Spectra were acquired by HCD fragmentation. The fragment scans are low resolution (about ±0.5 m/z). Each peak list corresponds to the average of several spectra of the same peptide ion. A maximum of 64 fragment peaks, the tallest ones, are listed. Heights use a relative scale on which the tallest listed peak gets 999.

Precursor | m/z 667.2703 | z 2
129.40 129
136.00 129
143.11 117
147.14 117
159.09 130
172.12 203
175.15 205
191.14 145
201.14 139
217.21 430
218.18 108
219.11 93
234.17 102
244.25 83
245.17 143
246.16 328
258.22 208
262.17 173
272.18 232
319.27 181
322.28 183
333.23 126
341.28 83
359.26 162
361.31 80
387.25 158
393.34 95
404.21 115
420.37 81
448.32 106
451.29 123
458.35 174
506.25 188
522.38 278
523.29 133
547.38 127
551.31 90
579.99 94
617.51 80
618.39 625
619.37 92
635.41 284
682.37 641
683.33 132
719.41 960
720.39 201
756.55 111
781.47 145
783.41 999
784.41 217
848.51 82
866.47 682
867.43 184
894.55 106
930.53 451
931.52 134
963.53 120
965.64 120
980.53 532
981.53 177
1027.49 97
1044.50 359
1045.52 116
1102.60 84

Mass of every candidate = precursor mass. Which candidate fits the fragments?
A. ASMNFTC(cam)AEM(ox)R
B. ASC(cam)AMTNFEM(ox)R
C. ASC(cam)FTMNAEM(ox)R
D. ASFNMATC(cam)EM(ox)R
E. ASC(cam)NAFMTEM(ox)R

A, peptide ASMNFTC(cam)AEM(ox)R. Ion types: b and y; matched: 12 for A, 5 for B, 6 for C, 7 for D and 6 for E.

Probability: 0.99
Peak assignments:
175.15,y1
322.28,y2
451.29,y3
522.38,y4
682.37,y5
783.41,y6
930.53,y7
1044.50,y8
159.09,b2
404.21,b4
551.31,b5
1027.49,y8-17
272.18,b3-18
387.25,b4-17
635.41,b6-17
262.17,a3
683.33,y5 isotope
784.41,y6 isotope
931.52,y7 isotope
1045.52,y8 isotope